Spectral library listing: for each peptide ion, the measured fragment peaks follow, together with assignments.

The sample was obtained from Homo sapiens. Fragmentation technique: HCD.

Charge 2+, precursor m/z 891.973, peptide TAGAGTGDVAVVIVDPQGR
picco 120.0811: 43; picco 129.1026: 75; picco 136.0763: 38; picco 145.0976: 45 a(2); picco 155.0818: 55 b(2)-H2O; picco 173.0925: 53 b(2); picco 175.1192: 116 y(1); picco 215.1030: 72 DV internal;
picco 230.1143: 183 b(3); picco 232.1412: 43 y(2); picco 238.0832: 57; picco 244.1664: 55; picco 256.0942: 39; picco 301.1518: 61 b(4); picco 340.1612: 46 b(5)-H2O; picco 384.1529: 41;
picco 423.2001: 69; picco 440.2270: 51 y(4)-NH3; picco 457.2526: 999 y(4); picco 460.6716: 57; picco 572.2761: 101 y(5); picco 613.2599: 51 b(8)-H2O; picco 631.2697: 61 b(8); picco 671.3487: 48 y(6);
picco 712.3253: 48 b(9)-H2O; picco 730.3375: 43 b(9); picco 749.9777: 39; picco 784.4327: 228 y(7); picco 819.4350: 46; picco 883.5012: 304 y(8); picco 982.5688: 235 y(9); picco 1053.6041: 253 y(10);
picco 1066.4490: 40; picco 1152.6725: 114 y(11); picco 1267.7034: 63 y(12); picco 1324.7327: 135 y(13); picco 1425.7689: 42 y(14); picco 1482.7983: 48 y(15); picco 1483.8059: 56 y(15) isotope; picco 1610.8442: 38 y(17)
Estimated probability: 99%